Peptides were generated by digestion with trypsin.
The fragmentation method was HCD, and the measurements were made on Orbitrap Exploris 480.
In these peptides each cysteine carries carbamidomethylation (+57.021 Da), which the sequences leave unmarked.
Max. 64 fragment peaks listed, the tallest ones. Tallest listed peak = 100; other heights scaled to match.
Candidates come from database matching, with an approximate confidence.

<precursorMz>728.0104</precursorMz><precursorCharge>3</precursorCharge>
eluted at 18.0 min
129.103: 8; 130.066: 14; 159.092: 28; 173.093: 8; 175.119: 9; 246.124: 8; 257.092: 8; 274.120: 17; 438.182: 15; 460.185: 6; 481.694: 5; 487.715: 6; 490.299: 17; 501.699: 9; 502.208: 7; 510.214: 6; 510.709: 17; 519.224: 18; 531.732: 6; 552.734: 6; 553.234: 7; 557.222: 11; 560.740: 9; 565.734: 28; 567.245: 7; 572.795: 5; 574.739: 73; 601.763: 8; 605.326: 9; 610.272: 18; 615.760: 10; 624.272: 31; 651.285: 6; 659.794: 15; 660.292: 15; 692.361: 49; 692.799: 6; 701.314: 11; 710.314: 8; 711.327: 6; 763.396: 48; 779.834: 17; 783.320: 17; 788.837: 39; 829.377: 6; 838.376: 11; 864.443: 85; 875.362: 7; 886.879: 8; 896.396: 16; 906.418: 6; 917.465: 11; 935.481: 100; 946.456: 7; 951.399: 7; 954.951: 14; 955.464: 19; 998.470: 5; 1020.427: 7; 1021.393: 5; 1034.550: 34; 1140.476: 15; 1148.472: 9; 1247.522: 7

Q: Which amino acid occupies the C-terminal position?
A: R (arginine).

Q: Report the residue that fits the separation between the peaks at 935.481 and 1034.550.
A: The gap is 99.069, which matches valine (V), residue mass 99.068.

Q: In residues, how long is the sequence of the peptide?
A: The peptide has 19 residues.

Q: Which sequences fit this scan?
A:
  WSPHHNCTQVATASDTTLR, probability 99%

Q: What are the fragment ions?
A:
159.092 → imm(W)
173.093 → internal-AT
175.119 → y1
246.124 → a2
274.120 → b2
460.185 → b7++
490.299 → y4
501.699 → b8-H2O++
510.709 → b8++
565.734 → b9-H2O++
574.739 → b9++
605.326 → y5
615.760 → b10-NH3++
624.272 → b10++
651.285 → b11-NH3++
659.794 → b11++
660.292 → b11++ isotope
692.361 → y6
701.314 → b12-H2O++
710.314 → b12++
763.396 → y7
829.377 → y15-NH3++
864.443 → y8
906.418 → y16++
917.465 → y9-H2O
935.481 → y9
954.951 → y17++
998.470 → y18++
1034.550 → y10
1148.472 → b9